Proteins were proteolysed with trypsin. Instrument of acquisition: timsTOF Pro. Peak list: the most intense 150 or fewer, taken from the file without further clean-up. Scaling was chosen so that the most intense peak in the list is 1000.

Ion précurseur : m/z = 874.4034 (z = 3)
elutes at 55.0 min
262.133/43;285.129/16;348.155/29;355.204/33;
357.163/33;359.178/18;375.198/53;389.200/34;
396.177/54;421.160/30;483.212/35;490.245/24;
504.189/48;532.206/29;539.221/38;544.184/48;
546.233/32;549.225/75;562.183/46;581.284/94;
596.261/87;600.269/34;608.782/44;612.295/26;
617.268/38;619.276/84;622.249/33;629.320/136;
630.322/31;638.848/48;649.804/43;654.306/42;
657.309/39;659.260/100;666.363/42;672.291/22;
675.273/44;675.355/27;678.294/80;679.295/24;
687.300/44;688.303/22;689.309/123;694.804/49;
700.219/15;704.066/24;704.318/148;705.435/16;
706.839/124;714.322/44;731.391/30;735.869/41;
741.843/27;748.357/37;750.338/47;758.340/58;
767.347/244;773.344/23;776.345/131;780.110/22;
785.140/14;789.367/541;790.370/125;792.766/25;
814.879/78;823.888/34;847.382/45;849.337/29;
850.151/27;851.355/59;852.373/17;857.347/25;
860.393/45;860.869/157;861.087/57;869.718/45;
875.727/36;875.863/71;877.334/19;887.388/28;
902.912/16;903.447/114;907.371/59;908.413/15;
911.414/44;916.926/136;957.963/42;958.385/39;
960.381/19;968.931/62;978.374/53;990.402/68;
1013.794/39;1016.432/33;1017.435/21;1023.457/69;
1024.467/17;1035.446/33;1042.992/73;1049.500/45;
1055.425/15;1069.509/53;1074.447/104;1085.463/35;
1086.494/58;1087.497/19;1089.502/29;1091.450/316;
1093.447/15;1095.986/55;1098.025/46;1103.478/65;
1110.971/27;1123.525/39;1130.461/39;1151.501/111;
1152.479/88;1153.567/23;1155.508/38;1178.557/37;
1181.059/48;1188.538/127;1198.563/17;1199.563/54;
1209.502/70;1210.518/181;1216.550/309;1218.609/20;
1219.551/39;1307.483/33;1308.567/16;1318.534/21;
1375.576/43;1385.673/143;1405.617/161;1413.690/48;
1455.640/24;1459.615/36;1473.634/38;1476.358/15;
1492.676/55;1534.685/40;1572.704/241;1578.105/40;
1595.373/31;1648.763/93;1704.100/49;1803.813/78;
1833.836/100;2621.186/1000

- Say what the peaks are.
  y7 789.367
y9 +M(+15.99)I 1049.500
y10 +C(+57.02) 1209.502
y11 +V 1308.567
y12 +P 1405.617
y20++ 1123.525
y21++ +D 1181.059
b4 539.221
b9 1016.432
b10 +S 1103.478
b11 +L 1216.550
b11++ 608.782
b12++ +P 657.309
b13++ +V 706.839
b14 +C(+57.02) 1572.704
b15++ +M(+15.99) 860.393
b16++ +I 916.926
y6-NH3 675.273
y10-H2O++ 596.261
y12-NH3++ 694.804
b10-H2O 1085.463
b11-H2O 1198.563
b15-H2O++ 851.355
a3 348.155
precursor 2621.186
internal-PVC(+57.02)M(+15.99) 504.189
y7 13C 790.370
b9 13C 1017.435

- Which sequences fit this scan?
  IM(+15.99)DYPTHAASLPVC(+57.02)M(+15.99)IPNC(+57.02)AATR (0.99)
Probable co-eluting peptide: TTDVTGNC(+57.02)ELPEGVEM(+15.99)VM(+15.99)PGDNVK [z=3] - y6 629.320, b7 689.309, b8 849.337, b9 978.374, y10 1151.501